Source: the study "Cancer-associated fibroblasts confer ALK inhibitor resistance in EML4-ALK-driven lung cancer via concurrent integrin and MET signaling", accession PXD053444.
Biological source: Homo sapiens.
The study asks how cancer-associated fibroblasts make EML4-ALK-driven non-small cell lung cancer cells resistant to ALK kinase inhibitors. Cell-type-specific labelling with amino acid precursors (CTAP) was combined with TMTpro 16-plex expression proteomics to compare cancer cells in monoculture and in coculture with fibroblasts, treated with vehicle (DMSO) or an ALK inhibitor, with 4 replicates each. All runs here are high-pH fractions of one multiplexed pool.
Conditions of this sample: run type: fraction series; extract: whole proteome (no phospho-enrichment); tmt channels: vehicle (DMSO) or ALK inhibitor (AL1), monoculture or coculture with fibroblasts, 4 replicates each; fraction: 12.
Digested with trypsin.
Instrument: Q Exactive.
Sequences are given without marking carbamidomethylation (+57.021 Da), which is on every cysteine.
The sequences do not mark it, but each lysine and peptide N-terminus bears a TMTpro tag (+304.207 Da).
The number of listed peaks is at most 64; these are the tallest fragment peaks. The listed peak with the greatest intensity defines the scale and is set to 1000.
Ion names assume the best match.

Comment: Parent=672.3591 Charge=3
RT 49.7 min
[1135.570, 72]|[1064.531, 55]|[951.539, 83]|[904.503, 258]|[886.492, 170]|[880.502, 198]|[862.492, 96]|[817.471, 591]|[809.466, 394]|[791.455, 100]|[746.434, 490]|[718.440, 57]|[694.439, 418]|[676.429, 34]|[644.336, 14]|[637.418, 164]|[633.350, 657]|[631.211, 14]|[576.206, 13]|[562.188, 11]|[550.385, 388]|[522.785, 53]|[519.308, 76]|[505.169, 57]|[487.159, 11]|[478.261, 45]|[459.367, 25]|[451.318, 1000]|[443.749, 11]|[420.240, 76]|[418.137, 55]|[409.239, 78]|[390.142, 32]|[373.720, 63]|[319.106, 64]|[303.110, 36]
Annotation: 451.32 y1 +K, 550.39 y2 +V, 637.42 y3 +S, 694.44 y4 +G, 809.47 y5 +D, 880.50 y6 +A, 951.54 y7 +A, 420.24 b1 +D, 519.31 b2 +V, 633.35 b3 +N, 746.43 b4 +L, 817.47 b5 +A, 904.50 b6 +S, 1064.53 b7 +C, 1135.57 b8 +A, 676.43 y4-H2O, 791.46 y5-H2O, 862.49 y6-H2O, 886.49 b6-H2O, 718.44 a4, 303.11 int. CAA, 319.11 int. ASC, 390.14 int. ASCA, 418.14 int. CAAD
Potential peptides:
1. DVNLASCAADGSVK (prob. 99%)
Modified residues: only the fixed ones; Mass error: -4.7 ppm; Bond coverage: 13 of 13; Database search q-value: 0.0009; Taxon: Homo sapiens; Precursor neutral mass: 2014.055 Da; Order not shown by the fragments: none